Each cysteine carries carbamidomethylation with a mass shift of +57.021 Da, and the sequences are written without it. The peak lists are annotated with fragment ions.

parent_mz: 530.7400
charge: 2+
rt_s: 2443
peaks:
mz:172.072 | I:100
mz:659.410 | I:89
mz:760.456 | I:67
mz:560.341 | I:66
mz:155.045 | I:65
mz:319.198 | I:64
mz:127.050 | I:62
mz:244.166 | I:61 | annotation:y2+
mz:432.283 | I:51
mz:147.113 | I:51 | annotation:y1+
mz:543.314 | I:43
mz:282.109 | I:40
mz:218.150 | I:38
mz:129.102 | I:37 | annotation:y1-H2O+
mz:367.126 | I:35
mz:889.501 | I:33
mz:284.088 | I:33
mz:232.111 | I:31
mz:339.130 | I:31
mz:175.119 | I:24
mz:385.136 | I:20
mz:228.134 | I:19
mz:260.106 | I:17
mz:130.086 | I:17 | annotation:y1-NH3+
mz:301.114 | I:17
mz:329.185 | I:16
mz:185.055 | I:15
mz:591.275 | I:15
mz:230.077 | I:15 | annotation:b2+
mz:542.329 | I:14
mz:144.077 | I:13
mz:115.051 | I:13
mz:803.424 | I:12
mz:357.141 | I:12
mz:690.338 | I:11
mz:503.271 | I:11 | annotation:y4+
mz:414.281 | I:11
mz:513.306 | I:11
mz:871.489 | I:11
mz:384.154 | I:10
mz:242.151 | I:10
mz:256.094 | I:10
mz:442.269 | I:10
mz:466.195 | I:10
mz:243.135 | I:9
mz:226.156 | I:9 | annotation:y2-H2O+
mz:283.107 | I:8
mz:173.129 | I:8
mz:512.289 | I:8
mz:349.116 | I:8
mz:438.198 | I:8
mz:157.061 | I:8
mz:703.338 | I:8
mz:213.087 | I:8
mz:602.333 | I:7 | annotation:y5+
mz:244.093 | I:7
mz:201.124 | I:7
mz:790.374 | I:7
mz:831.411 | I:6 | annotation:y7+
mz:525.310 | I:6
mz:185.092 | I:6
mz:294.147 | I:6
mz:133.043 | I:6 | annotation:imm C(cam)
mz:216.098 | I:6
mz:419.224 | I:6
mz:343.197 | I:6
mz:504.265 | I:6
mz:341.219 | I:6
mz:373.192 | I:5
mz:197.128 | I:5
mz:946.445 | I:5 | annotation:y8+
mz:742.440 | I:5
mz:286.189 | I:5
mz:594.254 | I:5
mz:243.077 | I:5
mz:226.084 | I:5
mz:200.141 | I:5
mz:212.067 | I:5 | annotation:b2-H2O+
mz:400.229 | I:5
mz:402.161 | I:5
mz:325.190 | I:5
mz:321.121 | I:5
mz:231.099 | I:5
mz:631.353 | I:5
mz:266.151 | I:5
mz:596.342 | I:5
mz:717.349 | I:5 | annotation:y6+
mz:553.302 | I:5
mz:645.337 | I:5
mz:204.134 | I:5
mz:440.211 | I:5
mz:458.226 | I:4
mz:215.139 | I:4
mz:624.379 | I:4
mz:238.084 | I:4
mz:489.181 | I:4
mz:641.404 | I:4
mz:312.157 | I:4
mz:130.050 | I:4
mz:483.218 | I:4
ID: NN[+0.9840]NDVCVPK
Est. probability: 75%
Lower-ranked matches: N[+0.9840]NNDVCVPK [15%]
Measured neutral mass: 1059.465 Da

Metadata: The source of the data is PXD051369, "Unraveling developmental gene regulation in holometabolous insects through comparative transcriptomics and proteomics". Source organism: Bombyx mori. Sample details: material: whole animal; time: egg, freshly laid (white); stage: egg. Enzyme: trypsin. MS/MS on Orbitrap Exploris 480, fragmentation by HCD.